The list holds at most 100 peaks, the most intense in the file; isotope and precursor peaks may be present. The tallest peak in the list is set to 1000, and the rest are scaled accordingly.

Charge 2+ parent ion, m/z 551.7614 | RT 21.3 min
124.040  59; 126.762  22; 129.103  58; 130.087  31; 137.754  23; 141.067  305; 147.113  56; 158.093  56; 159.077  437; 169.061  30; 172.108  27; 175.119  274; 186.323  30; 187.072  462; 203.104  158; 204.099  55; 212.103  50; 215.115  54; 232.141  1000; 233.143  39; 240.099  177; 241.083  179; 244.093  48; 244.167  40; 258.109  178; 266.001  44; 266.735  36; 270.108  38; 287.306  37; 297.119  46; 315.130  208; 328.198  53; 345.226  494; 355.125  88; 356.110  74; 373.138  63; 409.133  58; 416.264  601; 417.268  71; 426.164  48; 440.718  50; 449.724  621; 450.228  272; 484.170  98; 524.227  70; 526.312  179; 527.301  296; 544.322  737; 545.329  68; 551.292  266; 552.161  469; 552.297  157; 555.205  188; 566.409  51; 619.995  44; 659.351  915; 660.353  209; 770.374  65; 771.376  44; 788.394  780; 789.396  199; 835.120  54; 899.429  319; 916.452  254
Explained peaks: 175.119 -> y1 +R; 232.141 -> y2 +G; 345.226 -> y3 +L; 416.264 -> y4 +A; 544.322 -> y5 +Q; 659.351 -> y6 +D; 788.394 -> y7 +E; 916.452 -> y8 +Q; 187.072 -> b2 +GE; 315.130 -> b3 +Q; 158.093 -> y1-NH3; 215.115 -> y2-NH3; 328.198 -> y3-NH3; 527.301 -> y5-NH3; 899.429 -> y8-NH3; 449.724 -> y8-H2O^2; 169.061 -> b2-H2O; 297.119 -> b3-H2O; 426.164 -> b4-H2O; 159.077 -> a2; 240.099 -> internal-EQ-H2O; 244.093 -> internal-DQ; 258.109 -> internal-EQ; 355.125 -> internal-QED-H2O; 373.138 -> internal-QED; 233.143 -> y2 iso1; 417.268 -> y4 iso1; 450.228 -> y8-H2O^2 iso1; 545.329 -> y5 iso1; 660.353 -> y6 iso1; 789.396 -> y7 iso1
Proposed peptide: GEQEDQALGR
How sure: 0.99
Chemical formula: C43H71N15O19
Calculated mass: 1101.5051 Da
Precursor mass error: +2.9 ppm
Bonds covered: 8 of 9
From protein: Protein-arginine deiminase type-1 (PADI1, Q9ULC6)
Protein's organism: Homo sapiens

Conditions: Sampled organism(s): Homo sapiens. Ions fragmented via HCD.